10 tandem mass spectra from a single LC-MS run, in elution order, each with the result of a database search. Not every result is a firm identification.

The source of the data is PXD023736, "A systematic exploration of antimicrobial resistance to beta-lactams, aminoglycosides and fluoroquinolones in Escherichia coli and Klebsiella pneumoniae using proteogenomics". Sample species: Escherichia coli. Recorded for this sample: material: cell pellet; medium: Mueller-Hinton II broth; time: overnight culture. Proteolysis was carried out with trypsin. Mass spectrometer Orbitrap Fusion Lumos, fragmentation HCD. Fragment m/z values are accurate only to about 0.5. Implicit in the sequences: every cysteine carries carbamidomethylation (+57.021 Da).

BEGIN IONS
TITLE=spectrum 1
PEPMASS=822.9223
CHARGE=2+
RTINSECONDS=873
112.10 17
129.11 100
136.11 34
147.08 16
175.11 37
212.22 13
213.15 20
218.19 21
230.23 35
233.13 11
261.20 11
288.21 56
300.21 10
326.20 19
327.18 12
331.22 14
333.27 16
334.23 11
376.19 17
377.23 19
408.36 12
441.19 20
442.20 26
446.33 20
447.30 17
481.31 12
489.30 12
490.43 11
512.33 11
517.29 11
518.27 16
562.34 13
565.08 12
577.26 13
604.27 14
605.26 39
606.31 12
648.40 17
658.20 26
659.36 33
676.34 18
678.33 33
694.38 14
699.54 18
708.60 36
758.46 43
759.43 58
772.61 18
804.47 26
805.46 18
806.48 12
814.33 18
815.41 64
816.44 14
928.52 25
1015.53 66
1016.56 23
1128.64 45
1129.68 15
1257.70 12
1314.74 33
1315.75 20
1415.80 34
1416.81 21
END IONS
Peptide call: TKTGELSIHCTELR
Reliability: 99%
Modified residues: only the fixed ones
Calculated monoisotopic mass: 1643.8301 Da
Matched intensity: 46%
Observed mass: 1643.830 Da
Identified fragments:
y1 175.11
y2 288.21
y4 518.27
y5 678.33
y6 815.41
y7 928.52
y8 1015.53
y9 1128.64
y9++ 565.08
y10 1257.70
y11 1314.74
y12 1415.80
y12++ 708.60
y13++ 772.61
b2 230.23
b3 331.22
b5 517.29
b2-H2O 212.22
b2-NH3 213.15
a5 489.30
y12-H2O++ or b7-H2O 699.54
y6 iso1 816.44
y8 iso1 1016.56
y9 iso1 1129.68
y11 iso1 1315.75
y12 iso1 1416.81

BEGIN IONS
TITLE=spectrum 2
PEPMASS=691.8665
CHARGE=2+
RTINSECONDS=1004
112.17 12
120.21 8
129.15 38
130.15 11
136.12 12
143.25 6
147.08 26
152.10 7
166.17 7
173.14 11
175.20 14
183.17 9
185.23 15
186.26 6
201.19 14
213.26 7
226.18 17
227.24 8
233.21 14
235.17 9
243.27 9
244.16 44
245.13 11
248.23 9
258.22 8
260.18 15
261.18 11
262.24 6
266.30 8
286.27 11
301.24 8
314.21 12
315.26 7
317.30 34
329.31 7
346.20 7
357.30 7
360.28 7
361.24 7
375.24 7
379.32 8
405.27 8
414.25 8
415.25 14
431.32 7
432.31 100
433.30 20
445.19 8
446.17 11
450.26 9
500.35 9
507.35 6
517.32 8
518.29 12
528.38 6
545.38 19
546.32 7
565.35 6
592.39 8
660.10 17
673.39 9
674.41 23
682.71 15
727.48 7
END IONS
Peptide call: AENM[Oxidation]LWHKLPK
Reliability: 90%
Modified residues: oxidation on M4
Calculated monoisotopic mass: 1381.7176 Da
Matched intensity: 23%
Observed mass: 1381.718 Da
Identified fragments:
y1 147.08
y2 244.16
y3 357.30
b2 201.19
y1-H2O 129.15
y2-H2O 226.18
b2-H2O 183.17
b4-NH3 445.19
a2 173.14
p-H2O++ 682.71

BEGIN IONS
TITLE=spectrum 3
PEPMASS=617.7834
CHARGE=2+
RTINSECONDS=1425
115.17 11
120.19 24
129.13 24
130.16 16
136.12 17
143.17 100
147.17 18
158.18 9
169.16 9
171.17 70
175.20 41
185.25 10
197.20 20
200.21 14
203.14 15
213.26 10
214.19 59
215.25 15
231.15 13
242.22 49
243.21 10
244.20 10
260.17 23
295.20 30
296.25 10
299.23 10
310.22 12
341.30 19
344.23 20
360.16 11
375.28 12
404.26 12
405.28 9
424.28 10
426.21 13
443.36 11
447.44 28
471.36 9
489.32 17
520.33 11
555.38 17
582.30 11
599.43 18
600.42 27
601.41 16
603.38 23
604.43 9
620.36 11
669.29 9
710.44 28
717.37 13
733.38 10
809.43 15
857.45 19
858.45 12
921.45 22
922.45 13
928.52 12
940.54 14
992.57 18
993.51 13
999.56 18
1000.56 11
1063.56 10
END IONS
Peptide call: FM[Oxidation]MVGAGTNYK
Reliability: 90%
Modified residues: oxidation on M2
Calculated monoisotopic mass: 1233.5522 Da
Matched intensity: 16%
Observed mass: 1233.552 Da
Identified fragments:
y1 147.17
y2 310.22
y3 424.28
y8 809.43
y9 940.54
b2 295.20
b3 426.21
y1-H2O 129.13
y5 or b5 582.30
y7 or b7 710.44
immonium Y 136.12

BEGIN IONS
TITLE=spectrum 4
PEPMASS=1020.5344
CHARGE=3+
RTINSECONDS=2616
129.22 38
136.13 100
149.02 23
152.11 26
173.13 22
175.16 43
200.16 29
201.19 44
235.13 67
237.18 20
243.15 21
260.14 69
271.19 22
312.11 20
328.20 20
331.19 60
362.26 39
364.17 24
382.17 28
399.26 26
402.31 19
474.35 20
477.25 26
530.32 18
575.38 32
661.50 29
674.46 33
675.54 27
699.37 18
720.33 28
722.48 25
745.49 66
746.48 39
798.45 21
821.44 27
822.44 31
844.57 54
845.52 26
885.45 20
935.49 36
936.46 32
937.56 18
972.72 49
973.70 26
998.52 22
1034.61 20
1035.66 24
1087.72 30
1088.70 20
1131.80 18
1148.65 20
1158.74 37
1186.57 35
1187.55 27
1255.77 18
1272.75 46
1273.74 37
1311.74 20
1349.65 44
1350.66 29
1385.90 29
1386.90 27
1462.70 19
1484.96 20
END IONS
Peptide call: AEYTPHVDTGDYIIVLNADKVAVTGNKR
Reliability: 99%
Modified residues: none
Calculated monoisotopic mass: 3058.5724 Da
Matched intensity: 56%
Observed mass: 3058.581 Da
Identified fragments:
y1 175.16
y2++ 152.11
y4 474.35
y5 575.38
y6 674.46
y7 745.49
y8 844.57
y9 972.72
y10 1087.72
y11 1158.74
y12 1272.75
y13 1385.90
y14 1484.96
y21++ 1131.80
b2 201.19
b3 364.17
b6 699.37
b7 798.45
b11 1186.57
b12 1349.65
b13 1462.70
y12-NH3 1255.77
b19-H2O++ 1035.66
a2 173.13
a8 or b16-H2O++ 885.45
immonium Y 136.13
y7 iso1 746.48
y8 iso1 845.52
y9 iso1 973.70
y10 iso1 1088.70
b11 iso1 1187.55
y12 iso1 1273.74
b12 iso1 1350.66
y13 iso1 1386.90

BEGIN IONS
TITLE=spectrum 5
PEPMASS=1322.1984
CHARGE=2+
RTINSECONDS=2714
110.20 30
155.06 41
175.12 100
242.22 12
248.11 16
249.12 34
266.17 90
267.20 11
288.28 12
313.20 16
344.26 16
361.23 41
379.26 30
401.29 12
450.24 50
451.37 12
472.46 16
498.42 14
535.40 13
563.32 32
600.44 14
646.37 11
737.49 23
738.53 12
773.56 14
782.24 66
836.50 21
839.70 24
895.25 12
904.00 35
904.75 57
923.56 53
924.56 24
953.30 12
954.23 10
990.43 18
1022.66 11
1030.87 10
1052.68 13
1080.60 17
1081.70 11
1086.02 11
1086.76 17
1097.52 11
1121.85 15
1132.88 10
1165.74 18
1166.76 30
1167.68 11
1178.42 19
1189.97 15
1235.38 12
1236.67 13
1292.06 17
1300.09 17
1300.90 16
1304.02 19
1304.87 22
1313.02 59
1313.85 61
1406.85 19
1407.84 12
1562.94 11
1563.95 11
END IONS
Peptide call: HQLALTGDEDRLELEWHQALLR
Reliability: 70%
Not ruled out: HQLALTGDEDRLQLEWHQALLR with an M+1 precursor, probability 20%
Observed mass: 2642.382 Da
Identified fragments (best match):
y1 175.12
y2 288.28
y3 401.29
y4 472.46
y5 600.44
y6 737.49
y7 923.56
y8 1052.68
y9 1165.74
y11 1407.84
y12 1563.95
y12++ 782.24
y14++ 904.75
y18++ 1097.52
b2 266.17
b3 379.26
b4 450.24
b5 563.32
b8 836.50
b10 1080.60
b11 1236.67
b17++ 1022.66
b18++ 1086.76
b21++ 1235.38
b2-H2O 248.11
b2-NH3 249.12
b3-H2O 361.23
b6-H2O 646.37
a5 535.40
p-H2O++ 1313.02
b4 iso1 451.37
y6 iso1 738.53
y7 iso1 924.56
b10 iso1 1081.70

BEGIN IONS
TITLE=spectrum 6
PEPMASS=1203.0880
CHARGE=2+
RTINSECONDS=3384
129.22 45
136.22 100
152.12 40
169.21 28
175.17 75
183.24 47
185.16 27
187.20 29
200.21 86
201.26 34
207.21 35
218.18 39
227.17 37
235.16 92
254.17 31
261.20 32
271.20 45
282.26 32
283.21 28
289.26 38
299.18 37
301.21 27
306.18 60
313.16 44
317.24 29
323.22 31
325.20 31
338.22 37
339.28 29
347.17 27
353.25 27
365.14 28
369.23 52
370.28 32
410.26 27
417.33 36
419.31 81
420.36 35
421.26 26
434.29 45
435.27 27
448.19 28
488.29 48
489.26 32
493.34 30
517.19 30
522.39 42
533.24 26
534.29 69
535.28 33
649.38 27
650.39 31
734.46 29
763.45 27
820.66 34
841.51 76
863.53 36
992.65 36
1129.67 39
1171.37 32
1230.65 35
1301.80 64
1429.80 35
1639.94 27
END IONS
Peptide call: DACGFTNPIQATHEEIVAIYR
Reliability: 99%
Modified residues: only the fixed ones
Calculated monoisotopic mass: 2404.1481 Da
Matched intensity: 27%
Observed mass: 2404.161 Da
Identified fragments:
y1 175.17
y2 338.22
y4 522.39
y6 734.46
y7 863.53
y8 992.65
y9 1129.67
y10 1230.65
y11 1301.80
y12 1429.80
y14 1639.94
y14++ 820.66
b2 187.20
b3 347.17
b2-H2O 169.21
b5-H2O 533.24
immonium Y 136.22

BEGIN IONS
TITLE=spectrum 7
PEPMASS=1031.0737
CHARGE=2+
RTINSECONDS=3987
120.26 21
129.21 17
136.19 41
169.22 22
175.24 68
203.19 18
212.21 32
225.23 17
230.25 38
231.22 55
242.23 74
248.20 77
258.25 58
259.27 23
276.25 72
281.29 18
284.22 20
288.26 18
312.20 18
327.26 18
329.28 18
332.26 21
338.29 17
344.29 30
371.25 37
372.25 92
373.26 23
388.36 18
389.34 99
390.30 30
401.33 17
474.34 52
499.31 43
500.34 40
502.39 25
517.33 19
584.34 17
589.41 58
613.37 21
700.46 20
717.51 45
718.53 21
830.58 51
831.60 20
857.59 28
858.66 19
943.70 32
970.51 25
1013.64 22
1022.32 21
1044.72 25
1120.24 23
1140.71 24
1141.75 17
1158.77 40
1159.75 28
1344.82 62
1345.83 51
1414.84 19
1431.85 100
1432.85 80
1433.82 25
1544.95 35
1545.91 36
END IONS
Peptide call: QFLQLSGDNTLLQTTLLR
Reliability: 99%
Modified residues: none
Calculated monoisotopic mass: 2060.1266 Da
Matched intensity: 53%
Observed mass: 2060.133 Da
Identified fragments:
y1 175.24
y2 288.26
y3 401.33
y4 502.39
y12 1344.82
y13 1431.85
y14 1544.95
b2 276.25
b3 389.34
b4 517.33
b6 717.51
y13-NH3 1414.84
b2-H2O 258.25
b3-H2O 371.25
b3-NH3 372.25
b4-H2O 499.31
b5-NH3 613.37
b6-NH3 700.46
a2 248.20
p-H2O++ 1022.32
immonium F 120.26
b3-NH3 iso1 373.26
b3 iso1 390.30
b6 iso1 718.53
y12 iso1 1345.83
y13 iso1 1432.85
y14 iso1 1545.91

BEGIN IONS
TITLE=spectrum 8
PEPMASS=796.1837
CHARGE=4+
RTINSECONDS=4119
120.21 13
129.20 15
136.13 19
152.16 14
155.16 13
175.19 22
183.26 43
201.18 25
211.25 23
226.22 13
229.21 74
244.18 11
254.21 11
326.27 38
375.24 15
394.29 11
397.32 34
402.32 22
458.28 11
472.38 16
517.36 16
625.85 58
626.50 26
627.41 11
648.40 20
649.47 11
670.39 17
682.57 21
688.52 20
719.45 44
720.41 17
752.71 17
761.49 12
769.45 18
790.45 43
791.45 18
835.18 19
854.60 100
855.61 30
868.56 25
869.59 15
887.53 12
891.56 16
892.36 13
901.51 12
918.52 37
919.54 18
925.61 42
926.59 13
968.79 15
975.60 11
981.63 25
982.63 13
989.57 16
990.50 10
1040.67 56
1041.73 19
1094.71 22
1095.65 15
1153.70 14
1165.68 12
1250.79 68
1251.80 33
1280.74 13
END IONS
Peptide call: VSRDPDVVLLADKLFLPGVGTAQAAMDQVR
Reliability: 99%
Modified residues: none
Calculated monoisotopic mass: 3180.6965 Da
Matched intensity: 41%
Observed mass: 3180.706 Da
Identified fragments:
y1 175.19
y3 402.32
y4 517.36
y5 648.40
y6 719.45
y7 790.45
y8 918.52
y9 989.57
y17++ 887.53
b4 458.28
b6 670.39
b7 769.45
b8 868.56
b9 981.63
b10 1094.71
b11 1165.68
b12 1280.74
b14++ 761.49
b15++ 835.18
b16++ 891.56
b18++ 968.79
y8-NH3 901.51
b3-NH3 326.27
immonium F 120.21
y5 iso1 649.47
y6 iso1 720.41
y7 iso1 791.45
b8 iso1 869.59
y8 iso1 919.54
b9 iso1 982.63
y9 iso1 990.50
b10 iso1 1095.65

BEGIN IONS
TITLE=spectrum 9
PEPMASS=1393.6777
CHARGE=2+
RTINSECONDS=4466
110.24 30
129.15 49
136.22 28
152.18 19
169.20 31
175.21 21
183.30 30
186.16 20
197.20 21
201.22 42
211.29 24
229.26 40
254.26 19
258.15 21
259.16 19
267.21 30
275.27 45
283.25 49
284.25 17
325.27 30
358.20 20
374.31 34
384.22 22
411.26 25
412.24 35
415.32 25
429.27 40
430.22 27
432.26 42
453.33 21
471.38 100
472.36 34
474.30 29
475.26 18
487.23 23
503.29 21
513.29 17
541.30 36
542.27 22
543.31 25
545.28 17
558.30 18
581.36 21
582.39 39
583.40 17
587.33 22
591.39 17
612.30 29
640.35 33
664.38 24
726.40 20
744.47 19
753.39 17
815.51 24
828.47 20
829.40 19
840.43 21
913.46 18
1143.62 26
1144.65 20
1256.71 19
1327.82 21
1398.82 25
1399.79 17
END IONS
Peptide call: QYHEANNMTDALAALSAAVAAQLPCR
Reliability: 90%
Modified residues: only the fixed ones
Calculated monoisotopic mass: 2785.3276 Da
Matched intensity: 35%
Observed mass: 2785.341 Da
Identified fragments:
y1 175.21
y3 432.26
y4 545.28
y6 744.47
y7 815.51
y11 1143.62
y12 1256.71
y13 1327.82
y13++ 664.38
y14 1398.82
b3 429.27
b4 558.30
b2-NH3 275.27
b3-H2O 411.26
b3-NH3 412.24
b4-NH3 541.30
b5-NH3 612.30
b7-NH3 840.43
b6-NH3 or y6-H2O 726.40
immonium H 110.24
immonium Y 136.22
y11 iso1 1144.65
y14 iso1 1399.79

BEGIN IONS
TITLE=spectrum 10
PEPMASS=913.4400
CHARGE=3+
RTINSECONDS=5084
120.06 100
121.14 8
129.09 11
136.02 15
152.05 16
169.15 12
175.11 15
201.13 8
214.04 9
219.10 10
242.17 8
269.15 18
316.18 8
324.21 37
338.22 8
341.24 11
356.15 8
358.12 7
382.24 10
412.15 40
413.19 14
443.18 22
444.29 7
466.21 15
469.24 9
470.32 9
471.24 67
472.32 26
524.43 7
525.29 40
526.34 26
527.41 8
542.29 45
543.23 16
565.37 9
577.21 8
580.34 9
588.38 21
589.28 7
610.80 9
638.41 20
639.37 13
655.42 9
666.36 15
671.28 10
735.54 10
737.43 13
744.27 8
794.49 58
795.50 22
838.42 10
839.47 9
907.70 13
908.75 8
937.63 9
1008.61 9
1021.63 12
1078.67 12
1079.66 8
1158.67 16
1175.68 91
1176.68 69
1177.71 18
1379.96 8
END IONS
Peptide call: [Gln->pyro-Glu]-QVLFALSSDDGDQGFPGNLGATVQYR
Reliability: 99%
Modified residues: cyclisation to pyroglutamate on the N-terminus
Calculated monoisotopic mass: 2737.2984 Da
Matched intensity: 64%
Observed mass: 2737.298 Da
Identified fragments:
y1 175.11
y2 338.22
y3 466.21
y4 565.37
y5 666.36
y6 737.43
y7 794.49
y9 1021.63
y11 1175.68
y11++ 588.38
b3 324.21
b4 471.24
b5 542.29
b6 655.42
y11-NH3 1158.67
b5-H2O 524.43
b5-NH3 525.29
b6-NH3 638.41
b13-H2O++ 671.28
y10 or b22-H2O++ 1078.67
immonium F 120.06
immonium Y 136.02
b4 iso1 472.32
b5 iso1 543.23
y7 iso1 795.50
y11 iso1 1176.68